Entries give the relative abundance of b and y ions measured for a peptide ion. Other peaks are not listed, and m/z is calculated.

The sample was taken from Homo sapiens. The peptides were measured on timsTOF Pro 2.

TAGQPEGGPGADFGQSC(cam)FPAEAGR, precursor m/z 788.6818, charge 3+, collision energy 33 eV
230.114	361	b3
303.178	405	y3
358.172	638	b4
374.193	294	y7 2+
432.220	377	y4
454.208	62	y8 2+
497.724	408	y9 2+
503.257	403	y5
561.753	276	y10 2+
584.267	354	b6
590.264	681	y11 2+
600.310	999	y6
641.289	325	b7
663.798	356	y12 2+
698.310	356	b8
747.378	695	y7
785.341	318	y15 2+
795.363	219	b9
833.868	421	y16 2+
852.385	287	b10
862.378	395	y17 2+
907.409	328	y8
923.422	232	b11
994.441	395	y9
1003.937	539	y20 2+
1038.449	243	b12
1122.500	212	y10
1179.521	274	y11
1185.517	346	b13
1242.539	26	b14
1370.597	124	b15
1457.629	165	b16

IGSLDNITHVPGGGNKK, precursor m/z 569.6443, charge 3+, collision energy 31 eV
258.145	370	b3
329.188	502	y7 2+
389.251	260	y3
560.315	500	y6
600.299	266	b6
611.339	623	y12 2+
657.368	999	y7
668.852	559	y13 2+
725.394	511	y14 2+
756.436	517	y8
768.910	547	y15 2+
797.421	399	y16 2+
814.430	254	b8
893.495	301	y9
994.543	307	y10

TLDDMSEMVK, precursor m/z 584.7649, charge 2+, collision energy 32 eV
246.181	500	y2
330.166	245	b3
445.193	783	b4
506.264	288	y4
576.233	557	b5
593.296	682	y5
724.337	466	y6
792.308	322	b7
839.364	596	y7
954.391	999	y8
1067.475	567	y9

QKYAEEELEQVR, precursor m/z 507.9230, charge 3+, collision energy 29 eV
257.161	510	b2
274.187	438	y2
402.246	307	y3
496.240	889	b8 2+
531.289	999	y4
620.304	489	b5
633.304	327	y10 2+
644.373	458	y5
773.415	93	y6
878.389	606	b7
902.458	348	y7

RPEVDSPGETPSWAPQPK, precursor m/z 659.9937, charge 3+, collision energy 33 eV
244.166	432	y2
254.161	548	b2
342.669	735	b6 2+
372.224	500	y3
383.204	361	b3
455.743	577	y8 2+
469.277	496	y4
484.228	532	b9 2+
506.267	674	y9 2+
534.751	709	b10 2+
540.314	548	y5
570.788	480	y10 2+
597.299	558	b5
684.331	561	b6
726.393	419	y6
813.425	374	y7
838.405	445	b8
910.478	690	y8
967.448	999	b9
1011.526	345	y9
1068.496	255	b10
1509.697	342	b14

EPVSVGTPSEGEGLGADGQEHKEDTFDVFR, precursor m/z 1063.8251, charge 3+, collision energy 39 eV
512.271	500	b5
569.293	699	b6
670.341	928	b7
784.399	621	y6
1040.490	942	b11
1156.563	649	y9
1169.532	585	b12
1212.041	999	y22 2+
1260.567	928	y23 2+
1339.602	949	y25 2+

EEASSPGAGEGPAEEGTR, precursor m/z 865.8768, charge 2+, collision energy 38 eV
259.092	645	b2
417.162	234	b4
504.194	999	b5
658.268	349	b7
729.305	362	b8
945.427	367	y9
1002.449	261	y10
1227.560	729	y13

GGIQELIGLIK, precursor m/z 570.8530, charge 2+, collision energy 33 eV
228.134	467	b3
260.197	144	y2
356.193	498	b4
373.281	498	y3
430.302	999	y4
485.235	228	b5
543.386	528	y5
598.320	543	b6
656.471	631	y6
711.404	334	b7
785.513	646	y7
881.509	425	b9
913.572	559	y8

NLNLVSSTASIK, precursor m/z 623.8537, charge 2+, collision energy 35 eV
228.134	515	b2
260.197	661	y2
342.177	244	b3
347.229	597	y3
418.266	530	y4
455.261	372	b4
519.314	353	y5
554.330	537	b5
606.346	458	y6
641.362	436	b6
693.378	999	y7
792.446	695	y8
905.530	406	y9
1019.573	623	y10

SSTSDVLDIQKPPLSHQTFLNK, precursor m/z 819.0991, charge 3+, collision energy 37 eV
478.178	457	b5
577.246	245	b6
592.825	409	y10 2+
622.356	394	y5
641.351	754	y11 2+
690.330	490	b7
705.399	739	y12 2+
741.396	501	b14 2+
769.428	609	y13 2+
805.357	435	b8
825.970	334	y14 2+
883.483	999	y15 2+
887.473	394	y7
940.025	869	y16 2+
974.505	724	y8
989.560	435	y17 2+
1047.073	601	y18 2+
1090.589	219	y19 2+
1141.113	579	y20 2+
1155.092	320	b21 2+
1281.695	275	y11

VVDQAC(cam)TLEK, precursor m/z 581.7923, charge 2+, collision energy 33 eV
490.287	821	y4
513.267	611	b5
650.318	417	y5
721.355	999	y6
849.413	871	y7
887.429	334	b8
964.440	446	y8
1063.509	351	y9